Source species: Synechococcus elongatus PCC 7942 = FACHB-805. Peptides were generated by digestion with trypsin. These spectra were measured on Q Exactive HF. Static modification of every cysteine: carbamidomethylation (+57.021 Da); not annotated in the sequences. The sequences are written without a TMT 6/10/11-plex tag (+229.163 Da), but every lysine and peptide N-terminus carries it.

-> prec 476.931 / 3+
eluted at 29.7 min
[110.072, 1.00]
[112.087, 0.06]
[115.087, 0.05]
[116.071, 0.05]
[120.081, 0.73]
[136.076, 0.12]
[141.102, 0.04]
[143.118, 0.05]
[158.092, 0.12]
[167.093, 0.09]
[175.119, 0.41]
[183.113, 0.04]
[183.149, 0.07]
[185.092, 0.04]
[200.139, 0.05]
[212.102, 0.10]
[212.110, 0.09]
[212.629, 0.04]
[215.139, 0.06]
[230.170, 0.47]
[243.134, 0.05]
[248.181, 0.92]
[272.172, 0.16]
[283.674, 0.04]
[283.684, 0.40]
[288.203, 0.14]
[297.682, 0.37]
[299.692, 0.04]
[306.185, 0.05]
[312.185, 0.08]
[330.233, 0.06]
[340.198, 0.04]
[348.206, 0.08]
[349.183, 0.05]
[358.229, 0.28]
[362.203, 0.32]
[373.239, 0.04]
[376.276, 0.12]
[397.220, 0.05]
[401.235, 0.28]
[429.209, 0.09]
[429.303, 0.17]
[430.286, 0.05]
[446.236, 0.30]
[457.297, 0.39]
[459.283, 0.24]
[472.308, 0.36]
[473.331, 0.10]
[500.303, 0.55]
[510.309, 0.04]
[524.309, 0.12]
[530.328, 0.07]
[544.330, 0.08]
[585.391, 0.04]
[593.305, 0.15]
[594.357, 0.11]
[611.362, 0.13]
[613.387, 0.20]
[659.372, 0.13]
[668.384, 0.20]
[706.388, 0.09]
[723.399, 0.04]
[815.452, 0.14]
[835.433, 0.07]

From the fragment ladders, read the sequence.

Neutral precursor mass: 1427.771 Da, from m/z 476.931 at charge 3+.

The y series is read from the C-terminus and starts from water plus a proton (19.018):
y1 175.119: +156.101 = R
y3 349.183: +174.064 = maybe S + S
y4 446.236: +97.053 = P
y5 593.305: +147.069 = F
y6 706.388: +113.083 = L/I
y7 835.433: +129.045 = E
From the last y ion up to MH+: 593.35 = a gap (residues unknown)

Stepping through the b ions from the N-terminus, beginning from a proton (1.007):
b1 358.229: +357.222 = Q with the terminal +229.16
b2 457.297: +99.068 = V
b3 594.357: +137.060 = H
b4 723.399: +129.042 = E

Combined: QVHELFP<174.064>R. These steps give only the mass of each gap. I and L are not distinguished.

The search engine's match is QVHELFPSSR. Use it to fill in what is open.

- SS: calculated 174.064, observed 174.064
Calculated mass 1427.772 Da; observed 1427.771 Da.

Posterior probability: 99%
Peak annotations: Imm-H = 110.072 | Imm-R-NH3 = 112.087 | Imm-F = 120.081 | y1-NH3 = 158.092 | y1 = 175.119 | int(PS) = 185.092 | int(EL-CO) = 215.139 | cleaved tag = 230.170 | int(EL) = 243.134 | b3^2 = 297.682 | a1 = 330.233 | y3 = 349.183 | b1 = 358.229 | b4^2 = 362.203 | y4-NH3 = 429.209 | a2 = 429.303 | y4 = 446.236 | b2 = 457.297 | y5 = 593.305 | b3 = 594.357 | y6 = 706.388 | b4 = 723.399 | y7 = 835.433